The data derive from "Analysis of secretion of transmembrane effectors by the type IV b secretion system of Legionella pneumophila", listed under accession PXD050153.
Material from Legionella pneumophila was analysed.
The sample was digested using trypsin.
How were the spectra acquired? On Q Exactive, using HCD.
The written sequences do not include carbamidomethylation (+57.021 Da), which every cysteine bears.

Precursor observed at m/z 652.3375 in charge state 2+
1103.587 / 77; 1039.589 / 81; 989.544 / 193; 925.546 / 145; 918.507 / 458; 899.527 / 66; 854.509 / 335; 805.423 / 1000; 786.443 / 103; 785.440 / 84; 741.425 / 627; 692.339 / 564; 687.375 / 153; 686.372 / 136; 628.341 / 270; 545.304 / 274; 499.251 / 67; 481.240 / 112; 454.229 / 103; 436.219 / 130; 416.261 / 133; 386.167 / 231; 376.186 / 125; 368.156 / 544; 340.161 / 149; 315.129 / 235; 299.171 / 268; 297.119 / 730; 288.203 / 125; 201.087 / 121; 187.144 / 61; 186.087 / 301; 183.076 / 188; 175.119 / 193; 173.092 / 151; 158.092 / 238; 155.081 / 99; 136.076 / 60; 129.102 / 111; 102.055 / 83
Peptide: EANALLM[Oxidation]EQLR
How sure: 99%
Monoisotopic mass: 1302.6602 Da
Error: +0.2 ppm
Cleavages seen: 9 of 10
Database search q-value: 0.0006
Precursor neutral mass: 1302.660 Da
Fragment matches: 102.055 a1, 158.092 y1-NH3, 173.092 a2, 175.119 y1, 183.076 b2-H2O, 186.087 AN internal, 201.087 b2, 288.203 y2, 297.119 b3-H2O, 299.171 NAL internal, 315.129 b3, 368.156 b4-H2O, 386.167 b4, 416.261 y3, 481.240 b5-H2O, 499.251 b5, 545.304 y4, 628.341 y5-CH4SO, 692.339 y5, 741.425 y6-CH4SO, 805.423 y6, 854.509 y7-CH4SO, 918.507 y7, 925.546 y8-CH4SO, 989.544 y8, 1039.589 y9-CH4SO, 1103.587 y9